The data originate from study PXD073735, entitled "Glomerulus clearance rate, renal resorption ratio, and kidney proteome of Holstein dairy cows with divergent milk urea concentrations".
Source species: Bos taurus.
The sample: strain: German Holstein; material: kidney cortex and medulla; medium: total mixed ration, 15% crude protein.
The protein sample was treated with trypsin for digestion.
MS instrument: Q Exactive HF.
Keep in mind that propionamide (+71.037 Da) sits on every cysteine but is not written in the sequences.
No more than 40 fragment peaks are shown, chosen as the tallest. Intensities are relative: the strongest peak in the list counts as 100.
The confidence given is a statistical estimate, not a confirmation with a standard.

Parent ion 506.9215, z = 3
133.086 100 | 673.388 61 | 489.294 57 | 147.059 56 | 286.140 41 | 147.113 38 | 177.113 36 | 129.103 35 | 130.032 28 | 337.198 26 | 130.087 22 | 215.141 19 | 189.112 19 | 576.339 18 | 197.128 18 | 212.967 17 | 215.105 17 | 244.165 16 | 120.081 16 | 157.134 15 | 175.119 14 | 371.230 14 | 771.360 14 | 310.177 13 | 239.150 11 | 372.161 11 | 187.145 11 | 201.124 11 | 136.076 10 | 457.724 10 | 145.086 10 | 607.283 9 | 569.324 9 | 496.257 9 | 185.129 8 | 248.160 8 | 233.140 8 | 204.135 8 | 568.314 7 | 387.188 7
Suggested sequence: VDAISADCPSLQTK (prob. 0.99)
Modifications: only the fixed ones | Theoretical neutral mass: 1517.7396 Da | Bond coverage: 6 of 13 | Protein: medium-chain acyl-CoA ligase (ACSM5, E1BHV3) | Organism: Bos taurus | Precursor neutral mass: 1517.743 Da
Peak assignments: y1 at 147.113, y2 at 248.160, y5 at 576.339, y6 at 673.388, y6 2+ at 337.198, b2 at 215.105, b3 at 286.140, y1-H2O at 129.103, y1-NH3 at 130.087, int DAIS at 387.188